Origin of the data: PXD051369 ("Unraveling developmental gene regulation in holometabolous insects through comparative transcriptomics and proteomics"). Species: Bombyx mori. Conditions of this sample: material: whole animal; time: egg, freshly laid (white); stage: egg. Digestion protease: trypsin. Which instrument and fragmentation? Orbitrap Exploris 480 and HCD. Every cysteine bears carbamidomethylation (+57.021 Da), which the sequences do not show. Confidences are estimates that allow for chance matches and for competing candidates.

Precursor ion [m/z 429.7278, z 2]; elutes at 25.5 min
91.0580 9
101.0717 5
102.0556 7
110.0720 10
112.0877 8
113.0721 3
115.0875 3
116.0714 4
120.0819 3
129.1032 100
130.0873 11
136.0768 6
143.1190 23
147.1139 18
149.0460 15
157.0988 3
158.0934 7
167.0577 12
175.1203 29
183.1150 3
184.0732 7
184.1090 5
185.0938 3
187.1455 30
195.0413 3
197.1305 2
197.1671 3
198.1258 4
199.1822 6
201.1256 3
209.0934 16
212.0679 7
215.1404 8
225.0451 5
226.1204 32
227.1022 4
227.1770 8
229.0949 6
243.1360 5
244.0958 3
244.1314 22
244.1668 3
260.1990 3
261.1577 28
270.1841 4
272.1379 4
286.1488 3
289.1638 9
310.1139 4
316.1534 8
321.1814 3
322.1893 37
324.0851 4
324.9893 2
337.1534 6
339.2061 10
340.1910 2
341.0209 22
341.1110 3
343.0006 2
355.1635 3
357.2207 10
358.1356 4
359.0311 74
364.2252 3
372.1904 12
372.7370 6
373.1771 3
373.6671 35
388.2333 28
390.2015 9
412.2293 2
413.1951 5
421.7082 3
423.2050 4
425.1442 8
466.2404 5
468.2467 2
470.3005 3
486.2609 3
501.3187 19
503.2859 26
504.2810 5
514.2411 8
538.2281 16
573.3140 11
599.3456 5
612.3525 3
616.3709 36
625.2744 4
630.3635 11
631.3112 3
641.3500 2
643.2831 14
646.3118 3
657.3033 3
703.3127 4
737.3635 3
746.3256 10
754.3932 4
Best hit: NNEIVNR (prob. 0.90)
Formula: C34H59N13O13
Matched intensity: 14%
Annotation:
mz,ion
102.06,E immonium
112.09,R-NH3 immonium
158.09,y(1)-NH3
175.12,y(1)
212.07,b(2)-NH3
229.09,b(2)
272.14,y(2)-NH3
289.16,y(2)
341.11,b(3)-NH3
358.14,b(3)
388.23,y(3)
501.32,y(4)
612.35,y(5)-H2O
630.36,y(5)